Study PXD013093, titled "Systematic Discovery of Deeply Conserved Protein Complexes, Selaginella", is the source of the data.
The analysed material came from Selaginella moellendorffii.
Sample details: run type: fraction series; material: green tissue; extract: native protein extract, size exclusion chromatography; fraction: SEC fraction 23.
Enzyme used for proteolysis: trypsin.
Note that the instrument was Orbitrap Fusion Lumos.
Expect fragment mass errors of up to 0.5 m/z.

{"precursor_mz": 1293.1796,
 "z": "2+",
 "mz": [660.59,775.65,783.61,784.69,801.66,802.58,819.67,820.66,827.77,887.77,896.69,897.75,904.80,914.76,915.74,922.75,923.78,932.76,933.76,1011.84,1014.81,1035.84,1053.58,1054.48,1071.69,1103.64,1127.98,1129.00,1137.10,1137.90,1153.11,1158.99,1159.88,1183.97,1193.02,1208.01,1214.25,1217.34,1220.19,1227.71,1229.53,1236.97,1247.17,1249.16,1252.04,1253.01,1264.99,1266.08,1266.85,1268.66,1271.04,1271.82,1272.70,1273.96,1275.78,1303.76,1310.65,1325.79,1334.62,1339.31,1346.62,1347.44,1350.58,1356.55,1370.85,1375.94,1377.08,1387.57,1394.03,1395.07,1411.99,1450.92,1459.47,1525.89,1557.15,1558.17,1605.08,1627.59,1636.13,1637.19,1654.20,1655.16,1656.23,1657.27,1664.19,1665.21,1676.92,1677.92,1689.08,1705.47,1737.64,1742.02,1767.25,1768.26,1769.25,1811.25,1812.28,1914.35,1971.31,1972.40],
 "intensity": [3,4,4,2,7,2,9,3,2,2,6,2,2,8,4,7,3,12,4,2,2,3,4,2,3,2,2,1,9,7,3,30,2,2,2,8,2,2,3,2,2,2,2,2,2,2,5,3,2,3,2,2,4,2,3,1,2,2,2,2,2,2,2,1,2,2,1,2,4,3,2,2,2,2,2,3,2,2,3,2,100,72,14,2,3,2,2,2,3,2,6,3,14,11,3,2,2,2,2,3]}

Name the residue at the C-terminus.
It is arginine (R).

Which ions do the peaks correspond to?
660.59: y6 | 775.65: y7 | 801.66: b8-18 | 802.58: b8-18 iso1 | 819.67: b8 | 820.66: b8 iso1 | 827.77: y14(2+) | 914.76: b9-18 | 922.75: y8 | 923.78: y8 iso1 | 932.76: b9 | 933.76: b9 iso1 | 1035.84: y9 | 1137.10: y10 | 1193.02: b11 | 1264.99: y11 | 1266.08: y11 iso1 | 1375.94: y12-18 | 1377.08: y12-18 iso1 | 1394.03: y12 | 1395.07: y12 iso1 | 1654.20: y14 | 1655.16: y14 iso1 | 1664.19: b15 | 1665.21: b15 iso1 | 1767.25: y15 | 1768.26: y15 iso1 | 1811.25: b16 | 1812.28: b16 iso1 | 1914.35: y16 | 1971.31: y17 | 1972.40: y17 iso1

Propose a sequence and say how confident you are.
TTELIGGFIPYEQTLFDTIASIR
How sure: very strong

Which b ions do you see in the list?
b8, b9, b11, b15 and b16.

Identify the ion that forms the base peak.
At m/z 1654.20 the ion is y14, which denotes the last 14 residues (PYEQTLFDTIASIR), charge 1+.

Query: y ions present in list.
y6, y7, y8, y9, y10, y11, y12, y14, y15, y16 and y17.

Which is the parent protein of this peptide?
Uncharacterized protein (SELMODRAFT_415559, D8RWI4), residues 31 to 53.